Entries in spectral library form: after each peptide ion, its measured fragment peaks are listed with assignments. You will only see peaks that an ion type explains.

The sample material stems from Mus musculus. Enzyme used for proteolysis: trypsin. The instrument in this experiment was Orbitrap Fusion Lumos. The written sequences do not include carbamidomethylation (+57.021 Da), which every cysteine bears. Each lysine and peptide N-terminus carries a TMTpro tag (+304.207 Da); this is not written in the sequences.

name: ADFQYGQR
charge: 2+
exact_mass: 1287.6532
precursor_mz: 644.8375
m/z (Th);Relative;assignment
101.072;12;imm Q
112.088;11;imm R-NH3
120.082;17;imm F
136.077;24;imm Y
158.093;10;y1-NH3
175.120;32;y1
186.089;7;internal-GQ
286.154;9;y2-NH3
303.179;8;y2
305.216;8;cleaved tag
360.202;14;y3
376.252;9;b1
491.286;29;b2
506.238;11;y4-NH3
523.264;11;y4
638.352;11;b3
651.330;7;y5
766.411;23;b4
798.393;100;y6
Certainty: 99%

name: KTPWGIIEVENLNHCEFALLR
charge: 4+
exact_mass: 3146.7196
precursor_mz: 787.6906
m/z (Th);Relative;assignment
102.055;11;imm E
110.072;64;imm H
175.120;42;y1
243.135;10;internal-IE
284.141;9;internal-PW
341.162;12;internal-PWG
419.788;20;b2++
472.327;12;y4
523.267;22;y8++
589.865;80;b5++
619.397;27;y5
646.408;100;b6++
702.950;44;b7++
748.438;32;y6
767.472;80;b8++
817.005;19;b9++
817.500;29;b9++ 13C
881.528;20;b10++
908.470;81;y7
938.557;16;b11++
1045.529;40;y8
1159.574;37;y9
1272.665;10;y10
1386.701;12;y11
1515.746;12;y12
Certainty: 99%

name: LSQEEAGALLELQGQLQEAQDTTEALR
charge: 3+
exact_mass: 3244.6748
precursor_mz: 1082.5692
m/z (Th);Relative;assignment
102.055;24;imm E
175.120;69;y1
242.153;30;internal-LQ
359.240;38;y3
418.300;56;b1
427.231;20;internal-LQGQ
633.388;50;b3
690.383;60;y6
762.435;48;b4
805.409;35;y7
891.492;51;b5
933.479;26;y8
962.516;46;b6
1004.502;58;y9
1019.532;53;b7
1090.572;100;b8
1133.558;38;y10
1203.661;45;b9
1261.598;44;y11
1559.779;31;y14
1560.795;34;y14 13C
Certainty: 99%